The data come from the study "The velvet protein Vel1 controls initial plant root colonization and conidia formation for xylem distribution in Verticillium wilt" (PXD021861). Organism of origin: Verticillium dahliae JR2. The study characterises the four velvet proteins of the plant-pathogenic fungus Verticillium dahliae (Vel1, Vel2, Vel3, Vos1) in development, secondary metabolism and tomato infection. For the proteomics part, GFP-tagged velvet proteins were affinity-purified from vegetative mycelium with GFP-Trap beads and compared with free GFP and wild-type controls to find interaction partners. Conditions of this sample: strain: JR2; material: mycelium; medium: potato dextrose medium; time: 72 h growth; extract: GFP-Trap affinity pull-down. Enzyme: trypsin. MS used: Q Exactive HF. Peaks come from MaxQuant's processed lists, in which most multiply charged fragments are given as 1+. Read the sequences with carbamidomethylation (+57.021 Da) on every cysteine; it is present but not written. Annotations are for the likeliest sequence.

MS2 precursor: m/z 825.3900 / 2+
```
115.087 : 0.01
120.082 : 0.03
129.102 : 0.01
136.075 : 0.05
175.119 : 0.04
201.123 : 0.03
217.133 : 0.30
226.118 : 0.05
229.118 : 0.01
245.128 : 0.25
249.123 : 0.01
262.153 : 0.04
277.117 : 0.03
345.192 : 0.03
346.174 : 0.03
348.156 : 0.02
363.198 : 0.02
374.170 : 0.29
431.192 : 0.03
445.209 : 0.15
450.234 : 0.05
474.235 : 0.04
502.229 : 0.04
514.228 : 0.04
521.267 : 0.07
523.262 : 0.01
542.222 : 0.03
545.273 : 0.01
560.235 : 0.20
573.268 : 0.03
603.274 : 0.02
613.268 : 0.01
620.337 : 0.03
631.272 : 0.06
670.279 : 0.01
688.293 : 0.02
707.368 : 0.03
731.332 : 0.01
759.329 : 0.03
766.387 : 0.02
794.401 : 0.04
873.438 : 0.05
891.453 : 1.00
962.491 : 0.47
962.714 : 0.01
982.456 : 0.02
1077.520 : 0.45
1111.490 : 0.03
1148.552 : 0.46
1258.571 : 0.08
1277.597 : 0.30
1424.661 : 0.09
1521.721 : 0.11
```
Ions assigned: 175.119 [y_1], 262.153 [y_2], 363.198 [y_3], 450.234 [y_4], 521.267 [y_5], 620.337 [y_6], 707.368 [y_7], 794.401 [y_8], 891.453 [y_9], 962.491 [y_10], 1077.520 [y_11], 1148.552 [y_12], 1277.597 [y_13], 1424.661 [y_14], 1521.721 [y_15], 226.118 [b_3], 502.229 [b_5], 573.268 [b_6], 688.293 [b_7], 759.329 [b_8], 245.128 [y_2-NH3], 345.192 [y_3-H2O], 346.174 [y_3-NH3], 873.438 [y_9-H2O], 670.279 [b_7-H2O], 474.235 [a_5], 545.273 [a_6], 731.332 [a_8], 249.123 [FE-CO internal], 277.117 [FE internal], 348.156 [FEA internal], 374.170 [PFE internal], 445.209 [APFE internal], 560.235 [PFEAD internal], 631.272 [PFEADA internal], 120.082 [immonium F]
Proposed sequence: GAPFEADAPSSVASTSR
Conf.: confident
Modified residues: none | Molecular formula: C69H108N20O27 | Bonds covered: 15 of 16 | From protein: Clustered mitochondria protein homolog (CLU1, A0A444RVN0) | Residues: 1205-1221 | Organism: Verticillium dahliae | Neutral mass: 1648.765 Da | Order taken from the database: G1-A2